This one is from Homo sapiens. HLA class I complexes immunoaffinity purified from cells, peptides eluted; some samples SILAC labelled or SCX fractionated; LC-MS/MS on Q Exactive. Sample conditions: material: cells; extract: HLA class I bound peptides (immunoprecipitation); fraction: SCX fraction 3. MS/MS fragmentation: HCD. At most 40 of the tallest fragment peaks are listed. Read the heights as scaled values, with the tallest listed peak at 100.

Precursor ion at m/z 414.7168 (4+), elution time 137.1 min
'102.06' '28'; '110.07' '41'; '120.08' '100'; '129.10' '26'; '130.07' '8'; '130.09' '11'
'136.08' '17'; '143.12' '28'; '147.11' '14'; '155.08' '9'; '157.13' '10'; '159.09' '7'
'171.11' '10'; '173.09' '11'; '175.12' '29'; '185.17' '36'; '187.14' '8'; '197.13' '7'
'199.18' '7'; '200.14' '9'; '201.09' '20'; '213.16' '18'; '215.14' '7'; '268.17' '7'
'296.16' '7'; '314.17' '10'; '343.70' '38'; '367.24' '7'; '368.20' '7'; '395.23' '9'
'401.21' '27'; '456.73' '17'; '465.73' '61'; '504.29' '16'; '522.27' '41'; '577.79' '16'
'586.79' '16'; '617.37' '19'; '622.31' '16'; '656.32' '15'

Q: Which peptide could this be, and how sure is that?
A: EAIVAEIEDFHARR
How sure: high
Also possible: none in contention

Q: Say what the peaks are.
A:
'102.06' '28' a1; '110.07' '41' Imm-H; '120.08' '100' Imm-F; '129.10' '26' none; '130.07' '8' none; '130.09' '11' none
'136.08' '17' none; '143.12' '28' internal-VA-CO; '147.11' '14' none; '155.08' '9' none; '157.13' '10' none; '159.09' '7' none
'171.11' '10' internal-VA; '173.09' '11' a2; '175.12' '29' y1; '185.17' '36' internal-IV-CO; '187.14' '8' none; '197.13' '7' none
'199.18' '7' none; '200.14' '9' none; '201.09' '20' b2; '213.16' '18' internal-IV; '215.14' '7' none; '268.17' '7' none
'296.16' '7' b3-H2O; '314.17' '10' b3; '343.70' '38' y5++; '367.24' '7' none; '368.20' '7' none; '395.23' '9' b4-H2O
'401.21' '27' y6++; '456.73' '17' y7-H2O++; '465.73' '61' y7++; '504.29' '16' none; '522.27' '41' y8++; '577.79' '16' y9-H2O++
'586.79' '16' y9++; '617.37' '19' none; '622.31' '16' y10++; '656.32' '15' none

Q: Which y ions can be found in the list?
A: y1, y5, y6, y7, y8, y9 and y10.

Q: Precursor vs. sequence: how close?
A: The mass error is -2.8 ppm, as the calculated m/z is 414.7180.